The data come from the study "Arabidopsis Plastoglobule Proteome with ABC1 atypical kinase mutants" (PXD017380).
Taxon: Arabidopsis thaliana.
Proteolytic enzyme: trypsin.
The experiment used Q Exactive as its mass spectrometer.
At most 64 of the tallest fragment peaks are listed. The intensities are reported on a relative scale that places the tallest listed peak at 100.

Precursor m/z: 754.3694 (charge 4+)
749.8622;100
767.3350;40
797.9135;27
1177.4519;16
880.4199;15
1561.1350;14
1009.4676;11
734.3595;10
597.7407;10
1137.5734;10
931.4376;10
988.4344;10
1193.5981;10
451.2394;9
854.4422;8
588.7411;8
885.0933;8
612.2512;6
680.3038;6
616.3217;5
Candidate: QAYHETYGEDLLKTLDKELSNDFER
Confidence in the match: fairly confident
Calculated monoisotopic mass: 3013.4305 Da
Mass error: +6.0 ppm
Explained intensity: 73%
Bond coverage: 7 of 24
From protein: Annexin D1 (ANN1, Q9SYT0)
Protein positions: 51-75
Organism: Arabidopsis thaliana
Neutral mass: 3013.448 Da
Order not shown by the fragments: Q1-E5, T6-D10, K13-K17, N21-R25
Peak assignments: 749.86: p-H2O^4+, 767.34: y6, 797.91: y13^2+, 1177.45: b10-NH3, 880.42: y7, 1009.47: y8, 597.74: b10^2+, 1193.60: y20^2+, 588.74: b10-H2O^2+, 680.30: y5